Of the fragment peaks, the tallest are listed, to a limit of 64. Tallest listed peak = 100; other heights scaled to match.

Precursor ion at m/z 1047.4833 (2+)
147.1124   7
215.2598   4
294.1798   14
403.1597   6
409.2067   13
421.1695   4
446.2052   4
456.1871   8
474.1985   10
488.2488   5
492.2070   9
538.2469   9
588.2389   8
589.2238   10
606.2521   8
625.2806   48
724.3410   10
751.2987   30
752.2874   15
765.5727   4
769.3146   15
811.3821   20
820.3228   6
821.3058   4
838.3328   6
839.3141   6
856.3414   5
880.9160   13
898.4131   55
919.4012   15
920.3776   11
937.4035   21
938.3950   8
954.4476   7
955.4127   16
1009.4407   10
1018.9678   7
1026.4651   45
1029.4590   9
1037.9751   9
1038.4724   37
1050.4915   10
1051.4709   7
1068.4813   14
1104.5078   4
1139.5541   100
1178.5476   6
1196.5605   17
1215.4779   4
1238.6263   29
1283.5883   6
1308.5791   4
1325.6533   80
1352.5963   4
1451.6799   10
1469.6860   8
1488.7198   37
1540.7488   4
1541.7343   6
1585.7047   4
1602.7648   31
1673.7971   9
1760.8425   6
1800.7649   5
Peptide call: EGFSANYSVLQSSVSEDFK, secure, 99%
PTMs: none; Formula: C92H136N22O34; Bonds covered: 17 of 18; Neutral mass: 2092.952 Da
Matched peaks: 147.11: y(1); 294.18: y(2); 403.16: b(4)-H2O; 409.21: y(3); 421.17: b(4); 474.20: b(5)-H2O; 492.21: b(5); 538.25: y(4); 588.24: b(6)-H2O; 589.22: b(6)-NH3; 606.25: b(6); 625.28: y(5); 724.34: y(6); 751.30: b(7)-H2O; 752.29: b(7)-NH3; 769.31: b(7); 811.38: y(7); 838.33: b(8)-H2O; 839.31: b(8)-NH3; 856.34: b(8); 880.92: y(16)++; 898.41: y(8); 937.40: b(9)-H2O; 938.40: b(9)-NH3; 954.45: y(17)++; 955.41: b(9); 1009.44: y(9)-NH3; 1026.47: y(9); 1038.47: precursor-H2O++; 1050.49: b(10)-H2O; 1051.47: b(10)-NH3; 1068.48: b(10); 1139.55: y(10); 1178.55: b(11)-H2O; 1196.56: b(11); 1238.63: y(11); 1283.59: b(12); 1325.65: y(12); 1352.60: b(13)-H2O; 1451.68: b(14)-H2O; 1469.69: b(14); 1488.72: y(13); 1602.76: y(14); 1673.80: y(15); 1760.84: y(16); 1800.76: b(17)

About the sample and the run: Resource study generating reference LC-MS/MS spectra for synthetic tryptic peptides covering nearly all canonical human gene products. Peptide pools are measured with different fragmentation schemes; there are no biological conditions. Experimental condition: run type: standard. Acquired with HCD fragmentation. Origin: chemical peptide synthesis.